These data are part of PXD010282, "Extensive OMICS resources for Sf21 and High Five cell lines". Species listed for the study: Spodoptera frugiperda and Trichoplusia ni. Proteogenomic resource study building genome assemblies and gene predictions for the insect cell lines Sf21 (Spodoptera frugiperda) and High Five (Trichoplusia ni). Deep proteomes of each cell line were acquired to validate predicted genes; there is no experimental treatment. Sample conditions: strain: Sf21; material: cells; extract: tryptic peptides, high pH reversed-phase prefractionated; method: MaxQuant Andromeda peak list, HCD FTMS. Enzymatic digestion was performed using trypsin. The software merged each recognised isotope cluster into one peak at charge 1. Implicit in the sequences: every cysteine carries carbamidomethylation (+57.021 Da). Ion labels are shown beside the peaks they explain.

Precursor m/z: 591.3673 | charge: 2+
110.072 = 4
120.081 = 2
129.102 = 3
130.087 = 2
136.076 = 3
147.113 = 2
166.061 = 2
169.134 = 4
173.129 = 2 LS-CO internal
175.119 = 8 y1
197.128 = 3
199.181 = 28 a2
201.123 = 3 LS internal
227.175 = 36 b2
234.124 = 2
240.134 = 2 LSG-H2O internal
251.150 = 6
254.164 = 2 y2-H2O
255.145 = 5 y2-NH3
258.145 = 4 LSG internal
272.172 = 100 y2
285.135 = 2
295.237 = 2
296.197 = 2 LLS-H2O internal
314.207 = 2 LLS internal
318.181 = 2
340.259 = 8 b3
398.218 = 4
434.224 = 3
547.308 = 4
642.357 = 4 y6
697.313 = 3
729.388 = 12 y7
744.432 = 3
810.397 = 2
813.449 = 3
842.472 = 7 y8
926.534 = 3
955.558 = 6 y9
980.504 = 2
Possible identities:
1. ILLLSGVVDPR	very strong, 99%
Formula: C54H96N14O15 | Theoretical neutral mass: 1180.7180 Da | Share of listed intensity explained: 78% | Cleavages seen: 6 of 10 | Precursor neutral mass: 1180.720 Da | Termini: one end was not made by the enzyme | Residues whose order the peaks leave open: G6-D9